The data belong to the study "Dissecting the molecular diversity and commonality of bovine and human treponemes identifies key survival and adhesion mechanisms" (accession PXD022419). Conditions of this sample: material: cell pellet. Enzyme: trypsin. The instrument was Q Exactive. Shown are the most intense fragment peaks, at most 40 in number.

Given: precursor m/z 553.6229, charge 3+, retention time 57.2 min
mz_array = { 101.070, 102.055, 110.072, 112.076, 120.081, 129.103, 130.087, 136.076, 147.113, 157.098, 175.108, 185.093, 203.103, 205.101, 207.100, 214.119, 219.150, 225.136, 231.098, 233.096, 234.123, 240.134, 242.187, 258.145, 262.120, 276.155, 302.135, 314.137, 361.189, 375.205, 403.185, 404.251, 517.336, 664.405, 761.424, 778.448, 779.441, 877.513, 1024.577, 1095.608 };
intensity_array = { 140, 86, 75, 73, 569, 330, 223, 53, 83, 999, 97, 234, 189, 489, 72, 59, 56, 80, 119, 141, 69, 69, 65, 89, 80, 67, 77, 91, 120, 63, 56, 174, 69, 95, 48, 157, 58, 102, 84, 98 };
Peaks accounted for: 147.113 (y1); 276.155 (y2); 404.251 (y3); 517.336 (y4); 664.405 (y5); 778.448 (y6); 877.513 (y7); 1024.577 (y8); 233.096 (b2); 129.103 (y1-18); 130.087 (y1-17); 258.145 (y2-18); 761.424 (y6-17); 205.101 (a2); 175.108 (internal-TT-28); 185.093 (internal-TT-18); 203.103 (internal-TT); 214.119 (internal-VN); 231.098 (internal-TE); 234.123 (internal-NF-28); 242.187 (internal-IK); 262.120 (internal-NF); 302.135 (internal-TEA); 361.189 (internal-FVN); 375.205 (internal-NFI); 403.185 (internal-TTEA); 102.055 (imm. E); 120.081 (imm. F)
Sequence: TMTTEAFVNFIKEK
Confidence: 0.99
Formula: C75H119N17O23S
Calculated mass: 1657.8385 Da
Mass error: +5.0 ppm
Share of listed intensity explained: 68%
Source protein: Threonine--tRNA ligase (thrS, A0A0B7GZ01)
Residues whose order the peaks leave open: T1-M2, T3-A6